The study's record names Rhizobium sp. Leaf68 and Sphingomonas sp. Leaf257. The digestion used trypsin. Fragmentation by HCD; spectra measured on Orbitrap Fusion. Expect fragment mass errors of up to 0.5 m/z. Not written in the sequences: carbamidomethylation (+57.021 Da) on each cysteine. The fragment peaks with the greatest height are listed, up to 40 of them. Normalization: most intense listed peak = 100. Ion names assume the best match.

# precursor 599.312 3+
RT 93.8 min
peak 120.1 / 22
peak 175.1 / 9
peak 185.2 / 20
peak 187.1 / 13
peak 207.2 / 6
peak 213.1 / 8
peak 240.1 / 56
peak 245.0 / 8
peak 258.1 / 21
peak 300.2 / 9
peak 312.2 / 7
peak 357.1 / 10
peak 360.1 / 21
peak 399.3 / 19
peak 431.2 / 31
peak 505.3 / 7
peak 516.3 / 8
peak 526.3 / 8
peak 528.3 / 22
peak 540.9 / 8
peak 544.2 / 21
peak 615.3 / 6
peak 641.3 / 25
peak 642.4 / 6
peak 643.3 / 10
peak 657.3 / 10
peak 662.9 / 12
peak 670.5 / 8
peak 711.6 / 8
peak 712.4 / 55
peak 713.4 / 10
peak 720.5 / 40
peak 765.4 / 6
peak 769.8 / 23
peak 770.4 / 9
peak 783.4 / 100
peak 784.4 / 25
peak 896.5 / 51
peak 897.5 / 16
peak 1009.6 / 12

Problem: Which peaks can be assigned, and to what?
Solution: y1+ +R 175.1 | y2+ +H 312.2 | y3+ +S 399.3 | y4+ +E 528.3 | y5+ +L 641.3 | y6+ +A 712.4 | y7+ +A 783.4 | y8+ +I 896.5 | y9+ +L 1009.6 | y9++ 505.3 | y10++ +A 540.9 | y12++ +ED 662.9 | y13++ +D 720.5 | y14++ +V 769.8 | b3+ +GSL 258.1 | y7-H2O+ 765.4 | y13-H2O++ 711.6 | b3-H2O+ 240.1 | b4+ or y6++ 357.1 | y5+ M+1 642.4 | y6+ M+1 713.4 | y7+ M+1 784.4 | y8+ M+1 897.5

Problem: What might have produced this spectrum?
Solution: GSLVDEDALIAALESHR (almost certain)

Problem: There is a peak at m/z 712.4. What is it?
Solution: mz=712.4; ion=y6+; description=the last 6 residues (ALESHR), charge 1+

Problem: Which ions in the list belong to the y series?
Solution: y1, y2, y3, y4, y5, y6, y7, y8, y9, y10, y12, y13 and y14.